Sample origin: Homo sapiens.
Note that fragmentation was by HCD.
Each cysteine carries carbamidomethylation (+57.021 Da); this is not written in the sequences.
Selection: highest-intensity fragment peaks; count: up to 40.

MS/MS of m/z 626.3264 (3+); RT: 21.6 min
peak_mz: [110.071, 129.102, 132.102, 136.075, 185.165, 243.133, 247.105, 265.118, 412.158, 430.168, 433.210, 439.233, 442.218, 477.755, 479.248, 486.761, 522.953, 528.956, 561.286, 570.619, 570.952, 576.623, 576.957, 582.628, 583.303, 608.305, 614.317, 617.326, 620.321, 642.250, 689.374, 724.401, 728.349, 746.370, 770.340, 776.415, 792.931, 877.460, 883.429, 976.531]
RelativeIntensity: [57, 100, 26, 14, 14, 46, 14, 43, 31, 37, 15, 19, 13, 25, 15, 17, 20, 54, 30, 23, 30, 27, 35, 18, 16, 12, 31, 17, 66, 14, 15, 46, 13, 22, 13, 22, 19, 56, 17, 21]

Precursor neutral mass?
Take the m/z, subtract 1.00728, multiply what remains by 3, and you get 1875.957 Da.

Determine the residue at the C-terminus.
Leucine or isoleucine, symbol L/I.

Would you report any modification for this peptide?
No modifications to list.

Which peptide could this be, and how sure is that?
EYHTEKLVTSKGDKEL
Posterior probability: 99%

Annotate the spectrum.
{"110.071": "H immonium", "132.102": "y1", "136.075": "Y immonium", "243.133": "y2-H2O", "265.118": "a2", "412.158": "b3-H2O", "430.168": "b3", "439.233": "y8²⁺", "442.218": "b7-H2O²⁺", "528.956": "y14³⁺", "561.286": "y5", "620.321": "parent-H2O³⁺", "642.250": "b5-H2O", "689.374": "y6", "724.401": "y13²⁺", "770.340": "b6-H2O", "776.415": "y7", "792.931": "y14²⁺", "877.460": "y8", "883.429": "b7-H2O", "976.531": "y9"}